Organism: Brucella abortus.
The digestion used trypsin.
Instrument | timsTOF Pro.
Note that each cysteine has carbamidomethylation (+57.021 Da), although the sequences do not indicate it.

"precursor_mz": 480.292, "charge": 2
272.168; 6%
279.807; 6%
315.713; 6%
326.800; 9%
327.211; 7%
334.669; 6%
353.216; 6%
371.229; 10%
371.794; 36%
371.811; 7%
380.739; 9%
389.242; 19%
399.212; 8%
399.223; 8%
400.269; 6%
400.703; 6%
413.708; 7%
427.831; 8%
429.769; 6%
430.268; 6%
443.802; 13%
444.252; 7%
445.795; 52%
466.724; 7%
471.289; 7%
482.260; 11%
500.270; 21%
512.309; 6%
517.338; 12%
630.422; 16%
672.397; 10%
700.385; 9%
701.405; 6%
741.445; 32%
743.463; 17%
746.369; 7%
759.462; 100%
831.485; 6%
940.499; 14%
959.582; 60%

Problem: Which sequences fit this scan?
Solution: TVEIKEIK
Probability correct: 0.99
Alternative assignments: none

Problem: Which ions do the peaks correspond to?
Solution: 315.713 is y5^2, 371.229 is y3-H2O, 389.242 is y3, 429.769 is y7^2, 430.268 is y7^2 M+1, 471.289 is p-H2O^2, 500.270 is internal EIKE, 517.338 is y4, 630.422 is y5, 672.397 is a6, 700.385 is b6, 741.445 is y6-H2O, 759.462 is y6, 959.582 is p

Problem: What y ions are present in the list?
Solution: y3, y4, y5, y6 and y7.

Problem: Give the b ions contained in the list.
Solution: b6.

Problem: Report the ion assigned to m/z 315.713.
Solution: What appears at m/z 315.713 is y5^2, namely the last 5 residues (IKEIK), charge 2+.

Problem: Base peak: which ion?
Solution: You are looking at y6 at m/z 759.462, which corresponds to the last 6 residues (EIKEIK), charge 1+.